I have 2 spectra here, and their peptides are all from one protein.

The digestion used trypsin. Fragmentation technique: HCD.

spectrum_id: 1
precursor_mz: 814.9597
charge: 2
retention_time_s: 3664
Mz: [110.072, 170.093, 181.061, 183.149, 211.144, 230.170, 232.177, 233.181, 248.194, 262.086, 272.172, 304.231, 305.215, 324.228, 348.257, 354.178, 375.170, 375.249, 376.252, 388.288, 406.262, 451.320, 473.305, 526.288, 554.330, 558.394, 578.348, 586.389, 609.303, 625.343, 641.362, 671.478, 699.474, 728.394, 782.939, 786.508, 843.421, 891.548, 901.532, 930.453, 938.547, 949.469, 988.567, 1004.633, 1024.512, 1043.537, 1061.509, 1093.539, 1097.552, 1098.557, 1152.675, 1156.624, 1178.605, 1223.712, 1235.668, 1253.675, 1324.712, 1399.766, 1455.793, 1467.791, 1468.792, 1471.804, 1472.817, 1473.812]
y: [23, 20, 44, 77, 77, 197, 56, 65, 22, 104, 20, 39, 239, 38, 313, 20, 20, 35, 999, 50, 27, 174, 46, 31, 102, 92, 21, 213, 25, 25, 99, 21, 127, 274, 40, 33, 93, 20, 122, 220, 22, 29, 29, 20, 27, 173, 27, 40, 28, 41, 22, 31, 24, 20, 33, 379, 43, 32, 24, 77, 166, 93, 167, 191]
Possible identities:
1. [TMTpro]-APILSDSSCK[TMTpro] (confident, 99%)
Annotation:
376.252  b1
1253.675  y9
348.257  a1
728.394  y4
305.215  tag ion
930.453  y6
586.389  b3
451.320  y1
1043.537  y7
699.474  b4
901.532  b6
554.330  y2
641.362  y3
843.421  y5
558.394  a3
211.144  internal PI
183.149  internal PI-CO
473.305  b2
324.228  internal PIL
1235.668  y9-H2O
786.508  b5
526.288  internal PILSD
1156.624  y8
988.567  b7
1178.605  b9
671.478  a4

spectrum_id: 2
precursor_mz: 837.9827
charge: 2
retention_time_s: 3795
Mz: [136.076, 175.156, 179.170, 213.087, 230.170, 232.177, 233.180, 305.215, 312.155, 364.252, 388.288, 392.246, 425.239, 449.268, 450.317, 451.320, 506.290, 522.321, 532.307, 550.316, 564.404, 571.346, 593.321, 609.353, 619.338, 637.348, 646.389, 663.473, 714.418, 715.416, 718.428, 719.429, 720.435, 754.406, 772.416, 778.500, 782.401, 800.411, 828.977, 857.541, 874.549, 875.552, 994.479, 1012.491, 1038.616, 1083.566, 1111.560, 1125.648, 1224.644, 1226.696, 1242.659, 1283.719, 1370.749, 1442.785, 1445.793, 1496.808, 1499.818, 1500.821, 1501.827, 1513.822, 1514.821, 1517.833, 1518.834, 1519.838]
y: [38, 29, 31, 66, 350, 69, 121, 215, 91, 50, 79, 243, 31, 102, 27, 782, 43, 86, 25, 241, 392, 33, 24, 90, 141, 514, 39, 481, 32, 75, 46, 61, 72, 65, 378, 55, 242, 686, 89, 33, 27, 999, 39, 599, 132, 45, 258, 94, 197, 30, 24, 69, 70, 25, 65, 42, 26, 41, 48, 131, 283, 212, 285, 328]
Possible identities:
1. [TMTpro]-SGTSYPDVLK[TMTpro] (confident, 99%)
Annotation:
875.552  y5
451.320  y1
800.411  b5
1012.491  b7
637.348  b4
663.473  y3
564.404  y2
772.416  a5
1111.560  b8
392.246  b1
782.401  b5-H2O
550.316  b3
305.215  tag ion
1224.644  b9
619.338  b4-H2O
1038.616  y6
449.268  b2
1125.648  y7
312.155  internal PDV
609.353  a4
828.977  p-H2O²⁺
522.321  a3
1283.719  y9
213.087  internal PD
778.500  y4
364.252  a1
1083.566  a8
994.479  b7-H2O
136.076  imm Y
857.541  y5-H2O
425.239  internal PDVL
1226.696  y8
532.307  b3-H2O

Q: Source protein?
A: Serine protease 1 (PRSS1, P00760, Bos taurus).

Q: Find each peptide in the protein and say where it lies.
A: SGTSYPDVLK (150-159), APILSDSSCK (163-172).

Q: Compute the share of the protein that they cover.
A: 8% coverage, from 20 of 246 residues.